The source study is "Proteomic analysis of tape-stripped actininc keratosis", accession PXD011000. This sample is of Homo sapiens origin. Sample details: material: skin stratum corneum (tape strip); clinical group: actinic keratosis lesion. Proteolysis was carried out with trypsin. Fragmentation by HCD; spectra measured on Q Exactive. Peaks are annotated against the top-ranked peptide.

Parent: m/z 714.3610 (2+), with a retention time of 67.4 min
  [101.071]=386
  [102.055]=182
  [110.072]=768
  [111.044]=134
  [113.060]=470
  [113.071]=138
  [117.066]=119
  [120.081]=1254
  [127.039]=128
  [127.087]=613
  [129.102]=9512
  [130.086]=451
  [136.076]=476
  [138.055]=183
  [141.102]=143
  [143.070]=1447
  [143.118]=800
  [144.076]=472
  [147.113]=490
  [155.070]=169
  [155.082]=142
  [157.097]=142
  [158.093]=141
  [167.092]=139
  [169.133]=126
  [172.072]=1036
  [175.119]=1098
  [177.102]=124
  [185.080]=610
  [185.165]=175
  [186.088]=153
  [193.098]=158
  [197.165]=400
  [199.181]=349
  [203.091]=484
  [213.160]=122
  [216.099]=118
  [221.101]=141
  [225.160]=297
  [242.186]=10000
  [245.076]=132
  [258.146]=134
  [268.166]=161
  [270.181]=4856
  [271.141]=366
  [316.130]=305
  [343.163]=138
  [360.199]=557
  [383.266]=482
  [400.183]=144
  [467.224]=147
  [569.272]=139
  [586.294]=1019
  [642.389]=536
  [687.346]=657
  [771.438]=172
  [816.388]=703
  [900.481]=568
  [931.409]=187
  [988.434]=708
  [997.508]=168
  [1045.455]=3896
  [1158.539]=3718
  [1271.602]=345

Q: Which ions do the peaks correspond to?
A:
175.12 → y1
360.20 → y3
586.29 → y5
687.35 → y6
816.39 → y7
931.41 → y8
988.43 → y9
1045.46 → y10
1158.54 → y11
157.10 → b1
270.18 → b2
383.27 → b3
158.09 → y1-NH3
569.27 → y5-NH3
400.18 → y7-NH3++
129.10 → a1
242.19 → a2
186.09 → internal GQ
245.08 → internal DE
343.16 → internal IGGD
101.07 → imm. Q
102.06 → imm. E

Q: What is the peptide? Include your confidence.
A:
  (+57.02)-VLIGGDETPEGQR - fairly confident